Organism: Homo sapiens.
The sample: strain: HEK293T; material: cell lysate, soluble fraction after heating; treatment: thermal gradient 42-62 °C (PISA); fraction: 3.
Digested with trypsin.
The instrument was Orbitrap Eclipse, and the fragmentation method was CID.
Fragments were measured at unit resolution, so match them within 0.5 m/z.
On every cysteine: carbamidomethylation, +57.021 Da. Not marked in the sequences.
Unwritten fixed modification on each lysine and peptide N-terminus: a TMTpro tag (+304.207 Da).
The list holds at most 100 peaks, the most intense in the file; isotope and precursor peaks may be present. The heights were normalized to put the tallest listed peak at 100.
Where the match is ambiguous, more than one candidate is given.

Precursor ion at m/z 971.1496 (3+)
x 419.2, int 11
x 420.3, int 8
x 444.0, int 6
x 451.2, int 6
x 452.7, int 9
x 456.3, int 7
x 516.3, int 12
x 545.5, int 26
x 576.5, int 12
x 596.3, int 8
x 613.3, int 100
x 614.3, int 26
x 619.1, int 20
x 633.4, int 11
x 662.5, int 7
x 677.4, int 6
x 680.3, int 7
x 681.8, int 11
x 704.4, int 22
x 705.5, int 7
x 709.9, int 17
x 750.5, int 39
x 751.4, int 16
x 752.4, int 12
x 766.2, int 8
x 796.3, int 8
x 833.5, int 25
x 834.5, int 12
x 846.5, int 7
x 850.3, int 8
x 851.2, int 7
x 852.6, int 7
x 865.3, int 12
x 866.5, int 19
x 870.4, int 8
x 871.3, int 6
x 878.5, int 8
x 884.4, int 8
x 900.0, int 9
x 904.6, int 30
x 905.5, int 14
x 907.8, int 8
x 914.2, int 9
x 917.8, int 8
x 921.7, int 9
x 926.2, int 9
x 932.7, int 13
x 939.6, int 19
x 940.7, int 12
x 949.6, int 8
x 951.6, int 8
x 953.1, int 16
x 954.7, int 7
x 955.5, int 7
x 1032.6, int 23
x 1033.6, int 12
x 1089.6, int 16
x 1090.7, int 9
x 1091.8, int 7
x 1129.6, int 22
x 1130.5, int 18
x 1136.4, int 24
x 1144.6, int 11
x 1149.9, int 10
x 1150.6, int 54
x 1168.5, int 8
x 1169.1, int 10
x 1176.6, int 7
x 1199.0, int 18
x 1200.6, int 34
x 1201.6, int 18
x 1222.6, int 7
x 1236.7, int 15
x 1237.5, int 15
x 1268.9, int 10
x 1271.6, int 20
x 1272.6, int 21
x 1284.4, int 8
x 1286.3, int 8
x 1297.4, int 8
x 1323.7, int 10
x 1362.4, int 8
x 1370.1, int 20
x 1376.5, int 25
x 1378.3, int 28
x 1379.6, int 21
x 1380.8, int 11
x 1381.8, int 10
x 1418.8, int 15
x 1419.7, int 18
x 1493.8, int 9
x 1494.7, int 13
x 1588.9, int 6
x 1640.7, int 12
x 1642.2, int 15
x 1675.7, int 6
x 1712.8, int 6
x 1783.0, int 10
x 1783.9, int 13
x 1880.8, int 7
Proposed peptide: AAEGAEAQGFSGLFAAYTDHPPPFR
Estimated confidence: high
PTMs: only the fixed ones; Elemental formula: C127[13C]7H192N32[15N]2O39; Mass error: +0.3 ppm; Matched intensity: 47%; Bond coverage: 19 of 24; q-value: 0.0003; From protein: Vacuolar protein sorting-associated protein 18 homolog (VPS18, Q9P253); Protein positions: 235-259
Identified fragments:
419.2,y3
516.3,y4
613.3,y5
750.5,y6
865.3,y7
1129.6,y9
1200.6,y10
1271.6,y11
1418.8,y12
709.9,y12(2+)
1588.9,y14
1675.7,y15
1168.5,y22(2+)
1268.9,y24(2+)
576.5,b3
633.4,b4
704.4,b5
833.5,b6
904.6,b7
1032.6,b8
1089.6,b9
1236.7,b10
1323.7,b11
1493.8,b13
1640.7,b14
1783.0,b16
596.3,y5-NH3
614.3,y5+i
705.5,b5+i
751.4,y6+i
834.5,b6+i
905.5,b7+i
1033.6,b8+i
1090.7,b9+i
1130.5,y9+i
1201.6,y10+i
1783.9,b16+i